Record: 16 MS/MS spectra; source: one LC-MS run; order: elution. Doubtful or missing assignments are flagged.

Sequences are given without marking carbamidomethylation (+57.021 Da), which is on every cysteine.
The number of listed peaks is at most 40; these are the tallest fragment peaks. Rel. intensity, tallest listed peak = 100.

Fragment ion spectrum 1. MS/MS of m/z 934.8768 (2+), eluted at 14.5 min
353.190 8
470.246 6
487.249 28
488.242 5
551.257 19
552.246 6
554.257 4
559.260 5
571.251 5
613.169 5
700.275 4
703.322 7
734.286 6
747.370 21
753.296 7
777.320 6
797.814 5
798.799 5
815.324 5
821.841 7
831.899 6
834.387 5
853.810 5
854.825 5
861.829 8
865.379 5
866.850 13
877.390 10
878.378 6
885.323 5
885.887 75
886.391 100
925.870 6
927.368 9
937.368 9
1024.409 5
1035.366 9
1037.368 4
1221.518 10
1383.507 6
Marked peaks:
mz,ion
886.391,prec-H3PO4²⁺ M+1
885.887,prec-H3PO4²⁺
487.249,y4
747.370,y6
551.257,b5-H3PO4
1035.366,b8
937.368,b8-H3PO4
861.829,b14²⁺
353.190,b3
925.870,prec-H2O²⁺
1024.409,b9-H3PO4
834.387,y7
Candidate: HKSES(+79.97)PCESPYPNEK, probability 85%
Species: Homo sapiens
Neutral mass: 1867.739 Da

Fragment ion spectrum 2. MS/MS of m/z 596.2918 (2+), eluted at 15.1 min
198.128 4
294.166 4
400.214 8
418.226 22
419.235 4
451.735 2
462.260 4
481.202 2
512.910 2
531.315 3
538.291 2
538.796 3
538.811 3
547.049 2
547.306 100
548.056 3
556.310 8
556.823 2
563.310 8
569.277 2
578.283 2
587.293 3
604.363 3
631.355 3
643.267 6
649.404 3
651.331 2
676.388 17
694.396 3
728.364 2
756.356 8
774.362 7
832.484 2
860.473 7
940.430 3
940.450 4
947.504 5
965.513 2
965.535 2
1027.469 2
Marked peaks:
mz,ion
547.306,prec-H3PO4²⁺
418.226,y4
676.388,b6-H3PO4
400.214,y4-H2O
756.356,b6-H2O
563.310,b5-H3PO4
774.362,b6
860.473,b8-H3PO4
643.267,b5-H2O
947.504,b9-H3PO4
294.166,b2
462.260,b4-H3PO4
531.315,y5
587.293,prec-H2O²⁺
940.430,b8-H2O
1027.469,b9-H2O
Candidate: RHS(+79.97)VTLPSSK, probability 98%
Species: Homo sapiens
Neutral mass: 1190.569 Da

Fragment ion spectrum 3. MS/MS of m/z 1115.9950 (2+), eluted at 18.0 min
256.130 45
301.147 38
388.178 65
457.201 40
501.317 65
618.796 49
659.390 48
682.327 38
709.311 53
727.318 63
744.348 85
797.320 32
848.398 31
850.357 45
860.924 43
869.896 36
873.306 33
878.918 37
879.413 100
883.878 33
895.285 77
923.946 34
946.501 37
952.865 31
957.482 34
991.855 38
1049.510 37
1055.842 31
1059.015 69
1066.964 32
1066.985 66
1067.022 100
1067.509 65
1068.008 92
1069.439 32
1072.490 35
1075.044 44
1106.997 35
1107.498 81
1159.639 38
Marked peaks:
mz,ion
1067.022,prec-H3PO4²⁺
744.348,b8
1107.498,prec-NH3²⁺
501.317,y4
388.178,b4
727.318,b8-NH3
457.201,b5-H2O
301.147,b3
682.327,y5
878.918,y17²⁺
946.501,y9-H3PO4
869.896,y17-H2O²⁺
1072.490,y21²⁺
1106.997,prec-H2O²⁺
Candidate: SNVSSPATPTASSSSSTT(+79.97)PTRK, probability 45% / SNVSSPATPTASSSSS(+79.97)TTPTRK, probability 15% / SNVSSPATPTASSSS(+79.97)STTPTRK, probability 10% / SNVSSPATPTASSSSST(+79.97)TPTRK, probability 5%
Neutral mass: 2229.975 Da

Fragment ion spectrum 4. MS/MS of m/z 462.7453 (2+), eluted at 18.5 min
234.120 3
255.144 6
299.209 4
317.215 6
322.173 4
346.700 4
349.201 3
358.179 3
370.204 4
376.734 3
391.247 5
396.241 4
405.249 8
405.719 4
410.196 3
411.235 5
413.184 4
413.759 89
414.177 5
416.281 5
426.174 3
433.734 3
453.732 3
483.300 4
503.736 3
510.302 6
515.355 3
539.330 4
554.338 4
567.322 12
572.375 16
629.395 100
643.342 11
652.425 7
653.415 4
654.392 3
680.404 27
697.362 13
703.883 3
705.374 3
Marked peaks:
mz,ion
629.395,y7
413.759,prec-H3PO4²⁺
680.404,b8-H3PO4
572.375,y6
567.322,b7-H3PO4
317.215,y3
255.144,b3-H3PO4
510.302,b6-H3PO4
416.281,y4
411.235,b5-H3PO4
299.209,y3-H2O
515.355,y5
Candidate: S(+79.97)KGGVVGIK, probability 99%
Species: Homo sapiens
Neutral mass: 923.476 Da

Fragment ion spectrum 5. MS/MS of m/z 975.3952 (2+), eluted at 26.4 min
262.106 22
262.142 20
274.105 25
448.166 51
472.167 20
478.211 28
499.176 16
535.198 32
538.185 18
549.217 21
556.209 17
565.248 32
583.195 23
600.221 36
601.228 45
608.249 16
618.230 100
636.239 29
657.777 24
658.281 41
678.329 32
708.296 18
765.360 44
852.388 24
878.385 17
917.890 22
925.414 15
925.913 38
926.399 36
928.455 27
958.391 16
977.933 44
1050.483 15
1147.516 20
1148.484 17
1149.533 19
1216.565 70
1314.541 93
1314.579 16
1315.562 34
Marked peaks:
mz,ion
618.230,b7-H2O
1314.541,y12
1216.565,y12-H3PO4
448.166,b5
765.360,y7
926.399,prec-H3PO4²⁺
565.248,y5
535.198,b6
678.329,y6
636.239,b7
478.211,y4
852.388,y8
657.777,y12²⁺
262.106,b3
262.142,y2
708.296,y13²⁺
608.249,a7
1050.483,y10
Candidate: SSSADSTPS(+79.97)PTSSLSSEDK, probability 99%
Species: Homo sapiens
Neutral mass: 1948.776 Da

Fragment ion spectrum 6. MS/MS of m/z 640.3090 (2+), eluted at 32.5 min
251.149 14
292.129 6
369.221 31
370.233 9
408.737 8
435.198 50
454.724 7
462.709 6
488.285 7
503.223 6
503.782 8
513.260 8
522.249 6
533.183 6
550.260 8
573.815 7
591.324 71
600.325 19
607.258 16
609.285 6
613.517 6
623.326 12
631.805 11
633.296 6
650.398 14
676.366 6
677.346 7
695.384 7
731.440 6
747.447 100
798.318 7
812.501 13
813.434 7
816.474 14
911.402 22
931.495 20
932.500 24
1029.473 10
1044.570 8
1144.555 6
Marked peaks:
mz,ion
747.447,y7
591.324,prec-H3PO4²⁺
435.198,b4-H3PO4
369.221,y3
932.500,y9-H3PO4 M+1
911.402,b8
931.495,y9-H3PO4
251.149,b2
650.398,y6
816.474,y8-H3PO4
631.805,prec-NH3²⁺
1029.473,y9
1044.570,y10-H3PO4
408.737,y8-H3PO4²⁺
813.434,b8-H3PO4
798.318,b7
533.183,b4
Candidate: HLDS(+79.97)PPAIPPR, probability 99%
Species: Homo sapiens
Neutral mass: 1278.603 Da

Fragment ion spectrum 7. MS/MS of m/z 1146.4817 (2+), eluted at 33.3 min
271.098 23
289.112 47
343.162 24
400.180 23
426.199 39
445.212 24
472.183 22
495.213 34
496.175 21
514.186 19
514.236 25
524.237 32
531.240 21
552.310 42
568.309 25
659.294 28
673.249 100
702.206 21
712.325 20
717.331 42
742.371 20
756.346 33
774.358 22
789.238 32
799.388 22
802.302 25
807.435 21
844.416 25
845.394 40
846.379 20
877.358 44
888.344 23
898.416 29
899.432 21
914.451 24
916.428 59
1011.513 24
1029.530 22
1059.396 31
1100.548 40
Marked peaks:
mz,ion
916.428,b11
289.112,y3-H3PO4
717.331,b8
1100.548,b13
845.394,b10
756.346,b9-H2O
789.238,y7
898.416,b11-H2O
343.162,int(SSPA)
1011.513,b12-H2O
774.358,b9
1029.530,b12
531.240,b6-H2O
702.206,y6
Candidate: SVSTSSPAGAAIASTSGASNNSSS(+79.97)N, probability 50% / SVSTSSPAGAAIASTSGASNNSS(+79.97)SN, probability 30% / SVSTSSPAGAAIASTSGASNNS(+79.97)SSN, probability 5%
Species: Homo sapiens
Neutral mass: 2290.949 Da

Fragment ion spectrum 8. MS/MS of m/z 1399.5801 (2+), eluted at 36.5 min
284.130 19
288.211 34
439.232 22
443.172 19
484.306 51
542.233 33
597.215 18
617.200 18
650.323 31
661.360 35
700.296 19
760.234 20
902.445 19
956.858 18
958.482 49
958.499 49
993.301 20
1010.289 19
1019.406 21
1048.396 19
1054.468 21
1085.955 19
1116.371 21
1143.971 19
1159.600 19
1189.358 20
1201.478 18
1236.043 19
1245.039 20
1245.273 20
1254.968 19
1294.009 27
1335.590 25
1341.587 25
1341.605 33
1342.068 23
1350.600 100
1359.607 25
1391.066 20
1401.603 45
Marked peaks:
mz,ion
1350.600,prec-H3PO4²⁺
958.499,y10
661.360,y7
650.323,b6
1391.066,prec-NH3²⁺
Candidate: VIGQDHDFSESS(+79.97)EEEAPAEASSGALR, probability 25% / VIGQDHDFSES(+79.97)SEEEAPAEASSGALR, probability 20% / VIGQDHDFS(+79.97)ESSEEEAPAEASSGALR, probability 15%
Neutral mass: 2797.146 Da

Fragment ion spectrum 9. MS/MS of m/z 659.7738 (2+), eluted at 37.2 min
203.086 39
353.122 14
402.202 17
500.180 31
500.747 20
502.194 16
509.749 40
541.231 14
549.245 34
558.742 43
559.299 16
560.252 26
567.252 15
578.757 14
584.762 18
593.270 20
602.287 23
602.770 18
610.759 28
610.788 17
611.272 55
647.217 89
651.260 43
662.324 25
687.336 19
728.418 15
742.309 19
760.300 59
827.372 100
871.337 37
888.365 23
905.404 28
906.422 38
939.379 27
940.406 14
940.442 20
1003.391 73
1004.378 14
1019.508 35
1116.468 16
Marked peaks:
mz,ion
647.217,y5
1003.391,y8
760.300,y6
651.260,prec-NH3²⁺
558.742,y9²⁺
509.749,y9-H3PO4²⁺
203.086,b2
871.337,y7-NH3
549.245,y5-H3PO4
500.180,y4
905.404,y8-H3PO4
662.324,y6-H3PO4
888.365,y7
742.309,y6-H2O
610.788,prec-H3PO4²⁺
402.202,y4-H3PO4
502.194,y8²⁺
1116.468,y9
541.231,b5-H2O
Candidate: AMLDQLM(+15.99)GTS(+79.97)R, probability 80% / AMLDQLM(+15.99)GT(+79.97)SR, probability 20%
Species: Homo sapiens
Neutral mass: 1317.533 Da

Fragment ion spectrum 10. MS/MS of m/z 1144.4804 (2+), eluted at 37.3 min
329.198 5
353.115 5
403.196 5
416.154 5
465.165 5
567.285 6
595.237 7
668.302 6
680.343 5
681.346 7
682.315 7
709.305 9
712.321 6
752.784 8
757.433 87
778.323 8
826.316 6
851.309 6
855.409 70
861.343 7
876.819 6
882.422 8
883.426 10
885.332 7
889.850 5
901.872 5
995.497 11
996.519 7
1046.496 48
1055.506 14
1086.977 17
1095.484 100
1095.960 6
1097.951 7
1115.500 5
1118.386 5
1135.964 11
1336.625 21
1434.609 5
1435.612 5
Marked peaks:
mz,ion
1095.484,prec-H3PO4²⁺
1135.964,prec-NH3²⁺
995.497,y8
709.305,b6
778.323,b7-H3PO4
882.422,y7
682.315,y5
861.343,b16²⁺
567.285,y4
Candidate: RTGS(+79.97)NIS(+79.97)GASSDISLDEQYK, probability 25% / RTGS(+79.97)NISGASS(+79.97)DISLDEQYK, probability 20% / RTGS(+79.97)NISGAS(+79.97)SDISLDEQYK, probability 15% / RT(+79.97)GSNIS(+79.97)GASSDISLDEQYK, probability 10%
Neutral mass: 2286.946 Da

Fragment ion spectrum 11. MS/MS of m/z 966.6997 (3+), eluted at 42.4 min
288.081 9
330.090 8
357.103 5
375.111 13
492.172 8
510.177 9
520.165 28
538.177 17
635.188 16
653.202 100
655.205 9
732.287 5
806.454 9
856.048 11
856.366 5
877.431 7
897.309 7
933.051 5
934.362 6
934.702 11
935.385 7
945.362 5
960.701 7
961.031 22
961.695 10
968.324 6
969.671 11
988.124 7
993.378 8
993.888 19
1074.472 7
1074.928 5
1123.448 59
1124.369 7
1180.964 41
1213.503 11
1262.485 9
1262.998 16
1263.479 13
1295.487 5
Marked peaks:
mz,ion
653.202,b6
1123.448,y18²⁺
1180.964,y19²⁺
520.165,b5-H2O
961.031,prec-NH3³⁺
538.177,b5
635.188,b6-H2O
375.111,b4
1262.485,y20²⁺
288.081,b3
806.454,y7
510.177,a5
960.701,prec-H2O³⁺
357.103,b4-H2O
1074.928,y17²⁺
945.362,prec-CH4SO³⁺
Candidate: DGDSYDPY(+79.97)DFSDTEEEM(+15.99)PQVHTPK, probability 40% / DGDSYDPYDFS(+79.97)DTEEEM(+15.99)PQVHTPK, probability 20% / DGDSYDPYDFSDTEEEM(+15.99)PQVHT(+79.97)PK, probability 15% / DGDSYDPYDFSDT(+79.97)EEEM(+15.99)PQVHTPK, probability 10%
Species: Homo sapiens
Neutral mass: 2897.077 Da

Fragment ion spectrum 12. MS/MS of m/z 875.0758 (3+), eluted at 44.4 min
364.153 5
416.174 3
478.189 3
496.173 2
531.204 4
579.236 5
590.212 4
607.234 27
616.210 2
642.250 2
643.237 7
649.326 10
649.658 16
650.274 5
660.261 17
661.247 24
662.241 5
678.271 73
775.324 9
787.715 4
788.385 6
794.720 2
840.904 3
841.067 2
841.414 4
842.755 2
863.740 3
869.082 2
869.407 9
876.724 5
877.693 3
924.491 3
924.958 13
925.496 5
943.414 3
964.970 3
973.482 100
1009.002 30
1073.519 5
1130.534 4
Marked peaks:
mz,ion
973.482,y18²⁺
678.271,b6
1009.002,y19²⁺
607.234,b5
661.247,b6-NH3
660.261,b6-H2O
924.958,y17²⁺
775.324,b7
869.407,prec-NH3³⁺
1073.519,y20²⁺
650.274,a6
364.153,b3
579.236,a5
787.715,y22³⁺
1130.534,y21²⁺
590.212,b5-NH3
416.174,int(TNEA)
964.970,y18-NH3²⁺
924.491,y18-H3PO4²⁺
943.414,b9
840.904,y15²⁺
478.189,b4
869.082,prec-H2O³⁺
Candidate: DFTNEAPPAPLPDASASPLS(+79.97)PHRR, probability 55% / DFTNEAPPAPLPDASAS(+79.97)PLSPHRR, probability 30% / DFTNEAPPAPLPDAS(+79.97)ASPLSPHRR, probability 5%
Species: Homo sapiens
Neutral mass: 2622.206 Da

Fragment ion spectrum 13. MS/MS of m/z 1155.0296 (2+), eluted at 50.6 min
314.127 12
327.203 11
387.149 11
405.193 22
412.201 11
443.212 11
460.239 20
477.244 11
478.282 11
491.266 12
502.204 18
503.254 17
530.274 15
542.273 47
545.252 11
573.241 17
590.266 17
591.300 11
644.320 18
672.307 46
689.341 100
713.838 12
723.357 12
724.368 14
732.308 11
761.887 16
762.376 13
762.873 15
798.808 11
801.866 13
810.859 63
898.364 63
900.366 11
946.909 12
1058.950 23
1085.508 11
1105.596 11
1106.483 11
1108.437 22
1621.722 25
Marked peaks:
mz,ion
689.341,b6
898.364,y8
810.859,y15²⁺
672.307,b6-NH3
405.193,b3
573.241,b5-NH3
590.266,b5
761.887,y15-H3PO4²⁺
801.866,y15-H2O²⁺
Candidate: FWAANVPPSEALQPSSS(+79.97)PSTR, probability 25% / FWAANVPPSEALQPSSSPS(+79.97)TR, probability 10% / FWAANVPPSEALQPSS(+79.97)SPSTR, probability 10% / FWAANVPPSEALQPS(+79.97)SSPSTR, probability 5%
Neutral mass: 2308.045 Da

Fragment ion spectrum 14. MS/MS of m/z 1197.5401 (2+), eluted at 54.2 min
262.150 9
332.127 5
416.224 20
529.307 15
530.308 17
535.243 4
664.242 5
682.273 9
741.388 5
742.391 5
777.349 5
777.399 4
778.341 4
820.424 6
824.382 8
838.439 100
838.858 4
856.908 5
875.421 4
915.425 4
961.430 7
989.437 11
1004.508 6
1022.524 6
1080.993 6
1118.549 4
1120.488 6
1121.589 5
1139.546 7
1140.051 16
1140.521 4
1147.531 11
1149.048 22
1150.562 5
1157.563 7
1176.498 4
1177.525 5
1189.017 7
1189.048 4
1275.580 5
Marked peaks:
mz,ion
838.439,y8
416.224,y4
529.307,y5
989.437,b10
262.150,y2
961.430,a10
1189.017,prec-NH3²⁺
820.424,y8-H2O
1022.524,y10-H3PO4
1121.589,y11-H3PO4
741.388,y7
856.908,y15²⁺
Candidate: SFSTGSDLGHWVTT(+79.97)PPDIPGSR, probability 80% / SFSTGSDLGHWVT(+79.97)TPPDIPGSR, probability 10%
Species: Homo sapiens
Neutral mass: 2393.066 Da

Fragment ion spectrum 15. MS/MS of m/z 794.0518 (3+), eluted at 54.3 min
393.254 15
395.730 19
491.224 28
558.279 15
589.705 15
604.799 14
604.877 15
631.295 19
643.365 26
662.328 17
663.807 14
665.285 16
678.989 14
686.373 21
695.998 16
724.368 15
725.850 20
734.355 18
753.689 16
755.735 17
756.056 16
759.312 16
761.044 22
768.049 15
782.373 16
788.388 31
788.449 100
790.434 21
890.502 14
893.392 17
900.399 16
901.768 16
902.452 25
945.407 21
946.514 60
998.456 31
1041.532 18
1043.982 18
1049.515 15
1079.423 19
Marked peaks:
mz,ion
788.449,y8
946.514,y10
998.456,b10-H3PO4
491.224,b4
686.373,y14²⁺
1041.532,y21-H2O²⁺
665.285,b6
Candidate: IS(+79.97)PLSSPCSSPLQGTPASSLVSK, probability 50% / ISPLSS(+79.97)PCSSPLQGTPASSLVSK, probability 25% / ISPLS(+79.97)SPCSSPLQGTPASSLVSK, probability 5%
Species: Homo sapiens
Neutral mass: 2379.134 Da

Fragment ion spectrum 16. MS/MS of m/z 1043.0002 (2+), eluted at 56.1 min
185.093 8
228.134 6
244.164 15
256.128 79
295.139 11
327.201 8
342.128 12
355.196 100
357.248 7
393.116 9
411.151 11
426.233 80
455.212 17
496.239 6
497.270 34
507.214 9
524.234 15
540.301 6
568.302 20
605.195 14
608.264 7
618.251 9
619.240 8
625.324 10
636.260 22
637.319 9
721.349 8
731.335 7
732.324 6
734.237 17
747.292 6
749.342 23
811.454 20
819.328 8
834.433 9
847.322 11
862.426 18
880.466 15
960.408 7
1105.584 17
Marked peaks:
mz,ion
355.196,b4
426.233,b5
256.128,b3
497.270,b6
568.302,b7
811.454,y7
734.237,int(PQS(+79.97)PDE)
455.212,int(PDEL)
1105.584,y10-H3PO4
880.466,y8-H3PO4
244.164,y2
605.195,int(PQS(+79.97)PD)
342.128,int(PDE)
625.324,b8
393.116,int(PQS(+79.97))
327.201,a4
185.093,b2
357.248,y3
228.134,a3
Candidate: (+42.01)-AAAVAAAGAGEPQS(+79.97)PDELLPK, probability 99%
Species: Homo sapiens
Neutral mass: 2083.986 Da

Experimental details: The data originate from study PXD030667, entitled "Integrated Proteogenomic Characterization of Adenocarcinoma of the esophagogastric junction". Derived from Homo sapiens. Tissue ground in liquid nitrogen, Triton X-100 lysis, TCA precipitation, trypsin digestion; IMAC phosphopeptide enrichment for phosphoproteome; nanoElute nanoLC on 25 cm C18 column, timsTOF Pro in PASEF mode. Digestion: trypsin.